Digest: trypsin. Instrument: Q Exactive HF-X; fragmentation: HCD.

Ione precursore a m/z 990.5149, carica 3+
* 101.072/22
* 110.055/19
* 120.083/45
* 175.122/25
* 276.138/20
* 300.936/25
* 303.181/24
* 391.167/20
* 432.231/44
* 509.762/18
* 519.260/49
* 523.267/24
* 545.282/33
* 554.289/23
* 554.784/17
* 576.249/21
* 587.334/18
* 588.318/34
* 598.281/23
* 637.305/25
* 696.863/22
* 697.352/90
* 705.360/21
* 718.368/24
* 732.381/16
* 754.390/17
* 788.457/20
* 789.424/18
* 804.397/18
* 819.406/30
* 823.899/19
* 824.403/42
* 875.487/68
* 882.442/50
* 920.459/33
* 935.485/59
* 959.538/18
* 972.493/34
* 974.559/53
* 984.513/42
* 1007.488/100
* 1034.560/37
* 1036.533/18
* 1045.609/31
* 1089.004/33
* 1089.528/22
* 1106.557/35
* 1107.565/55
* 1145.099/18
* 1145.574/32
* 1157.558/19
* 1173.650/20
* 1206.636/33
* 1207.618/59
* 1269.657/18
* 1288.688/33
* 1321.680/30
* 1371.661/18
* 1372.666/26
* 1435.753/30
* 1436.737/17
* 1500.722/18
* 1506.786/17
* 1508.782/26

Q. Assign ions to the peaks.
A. 875.49 -> y8, 935.49 -> b10, 1107.57 -> b12, 974.56 -> y9, 882.44 -> y17^2, 120.08 -> immonium F, 432.23 -> y4, 984.51 -> precursor-18^3, 1288.69 -> y12, 545.28 -> b12-18^2, 1206.64 -> b13, 1045.61 -> y10, 1435.75 -> y13, 1321.68 -> b14, 637.31 -> b7, 523.27 -> b6, 718.37 -> y13^2, 554.29 -> b12^2, 696.86 -> b15^2, 101.07 -> immonium Q, 391.17 -> int FDQ, 788.46 -> y7, 1173.65 -> y11, 1036.53 -> b11, 789.42 -> y15^2, 587.33 -> y11^2, 509.76 -> b11-18^2, 1269.66 -> b26^2, 1506.79 -> y14, 732.38 -> b16^2

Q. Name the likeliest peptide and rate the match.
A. ATGGVHNAQVTAVN[Deamidated]AAAFDQAVSSLRPMGK (0.95)

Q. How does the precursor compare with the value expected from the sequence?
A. Against the calculated m/z of 990.5014, the error is +13.6 ppm.